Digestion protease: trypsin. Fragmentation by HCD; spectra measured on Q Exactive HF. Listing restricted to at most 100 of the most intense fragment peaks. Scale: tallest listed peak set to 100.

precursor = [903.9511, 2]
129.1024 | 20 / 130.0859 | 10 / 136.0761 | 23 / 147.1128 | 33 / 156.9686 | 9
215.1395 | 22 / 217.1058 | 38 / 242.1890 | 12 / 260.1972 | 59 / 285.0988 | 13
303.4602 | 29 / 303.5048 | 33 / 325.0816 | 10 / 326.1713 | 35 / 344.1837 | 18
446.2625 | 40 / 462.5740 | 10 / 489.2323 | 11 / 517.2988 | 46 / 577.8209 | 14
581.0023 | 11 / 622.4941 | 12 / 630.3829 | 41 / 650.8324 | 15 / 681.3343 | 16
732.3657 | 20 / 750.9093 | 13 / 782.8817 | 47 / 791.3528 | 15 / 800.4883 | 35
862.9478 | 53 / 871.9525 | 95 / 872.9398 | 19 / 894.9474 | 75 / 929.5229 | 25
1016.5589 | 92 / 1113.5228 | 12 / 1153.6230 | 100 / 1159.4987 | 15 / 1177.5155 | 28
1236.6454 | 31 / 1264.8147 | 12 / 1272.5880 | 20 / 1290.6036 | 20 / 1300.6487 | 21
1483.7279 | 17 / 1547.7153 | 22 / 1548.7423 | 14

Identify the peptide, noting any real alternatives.
ELTYM[+15.9949]HSEGILAGELK
Match probability: 99%

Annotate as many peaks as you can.
m/z 129.1024: y1-H2O
m/z 130.0859: y1-NH3
m/z 136.0761: imm Y
m/z 147.1128: y1
m/z 215.1395: a2
m/z 242.1890: y2-H2O
m/z 260.1972: y2
m/z 326.1713: b3-H2O
m/z 344.1837: b3
m/z 446.2625: y4
m/z 489.2323: b4-H2O
m/z 517.2988: y5
m/z 630.3829: y6
m/z 650.8324: y12++
m/z 681.3343: b12++
m/z 732.3657: y13++
m/z 782.8817: y14++
m/z 791.3528: b6
m/z 800.4883: y8
m/z 871.9525: parent-CH4SO++
m/z 894.9474: parent-H2O++
m/z 929.5229: y9
m/z 1016.5589: y10
m/z 1113.5228: b10-CH4SO
m/z 1153.6230: y11
m/z 1159.4987: b10-H2O
m/z 1177.5155: b10
m/z 1272.5880: b11-H2O
m/z 1290.6036: b11
m/z 1300.6487: y12
m/z 1547.7153: b14

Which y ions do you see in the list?
y1, y2, y4, y5, y6, y8, y9, y10, y11, y12, y13 and y14.

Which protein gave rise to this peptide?
glutamine--fructose-6-phosphate transaminase (isomerizing) (Gfat2, Q9VAW3), residues 563 to 578.

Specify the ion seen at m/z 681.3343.
The ion b12++ gives the peak at m/z 681.3343; it corresponds to the first 12 residues (ELTYMHSEGILA), charge 2+.